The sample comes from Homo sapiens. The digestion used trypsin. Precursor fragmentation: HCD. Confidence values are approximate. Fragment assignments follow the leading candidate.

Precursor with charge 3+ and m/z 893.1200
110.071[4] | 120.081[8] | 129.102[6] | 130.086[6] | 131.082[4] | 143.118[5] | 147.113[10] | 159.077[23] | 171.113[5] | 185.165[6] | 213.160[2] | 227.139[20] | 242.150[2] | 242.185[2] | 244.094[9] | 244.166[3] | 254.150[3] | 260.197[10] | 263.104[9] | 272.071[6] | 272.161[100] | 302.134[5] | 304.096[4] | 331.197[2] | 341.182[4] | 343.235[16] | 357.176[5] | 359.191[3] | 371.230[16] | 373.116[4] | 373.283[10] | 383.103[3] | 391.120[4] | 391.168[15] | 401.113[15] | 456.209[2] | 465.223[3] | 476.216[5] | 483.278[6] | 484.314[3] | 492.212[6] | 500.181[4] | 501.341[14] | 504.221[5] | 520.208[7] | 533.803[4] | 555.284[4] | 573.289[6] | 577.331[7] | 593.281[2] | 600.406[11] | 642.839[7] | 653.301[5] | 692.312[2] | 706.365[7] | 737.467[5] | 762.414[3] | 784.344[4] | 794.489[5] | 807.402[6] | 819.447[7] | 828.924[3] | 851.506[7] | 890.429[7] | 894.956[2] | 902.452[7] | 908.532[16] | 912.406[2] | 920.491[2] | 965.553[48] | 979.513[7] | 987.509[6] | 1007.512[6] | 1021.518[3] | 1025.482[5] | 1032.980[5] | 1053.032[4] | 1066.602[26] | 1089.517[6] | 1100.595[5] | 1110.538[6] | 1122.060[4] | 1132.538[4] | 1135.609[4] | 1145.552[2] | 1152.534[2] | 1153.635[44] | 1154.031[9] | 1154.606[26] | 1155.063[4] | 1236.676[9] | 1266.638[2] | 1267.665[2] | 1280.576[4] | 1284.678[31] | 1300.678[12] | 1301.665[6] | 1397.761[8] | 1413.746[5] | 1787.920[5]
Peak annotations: 272.161: b3 | 965.553: y10 | 1153.635: y12 | 1284.678: y13 | 1066.602: y11 | 159.077: b2 | 371.230: b4 | 908.532: y9 | 343.235: a4 | 501.341: y4 | 600.406: y5 | 373.283: y3 | 147.113: y1 | 260.197: y2 | 244.094: internal DQ | 263.104: internal FD | 1397.761: y14 | 120.081: immonium F | 851.506: y8 | 890.429: b9 | 979.513: y19^2 | 642.839: y13^2 | 185.165: internal LV-CO | 129.102: y1-H2O | 483.278: y10^2 | 130.086: y1-NH3 | 573.289: b6 | 1110.538: y21^2 | 143.118: internal GL-CO | 737.467: y6 | 302.134: internal VSD | 357.176: internal DQI | 171.113: internal GL | 1787.920: y17 | 794.489: y7 | 1053.032: y20^2 | 1280.576: b12 | 533.803: y11^2 | 110.071: immonium H | 555.284: b6-H2O | 131.082: a2 | 254.150: b3-H2O | 244.166: a3 | 484.314: y4-NH3 | 1145.552: y22-NH3^2 | 213.160: internal LV | 1152.534: b11 | 242.150: internal QI | 242.185: y2-H2O
Best hit: TGLVSDM[Oxidation]GIFDQIMSTGGGGHVQLLK (very strong, 99%)
Precursor error: +4.9 ppm
Bonds covered: 22 of 25
Protein: Polyunsaturated fatty acid lipoxygenase ALOX15 (ALOX15, P16050)
Residues: 405-430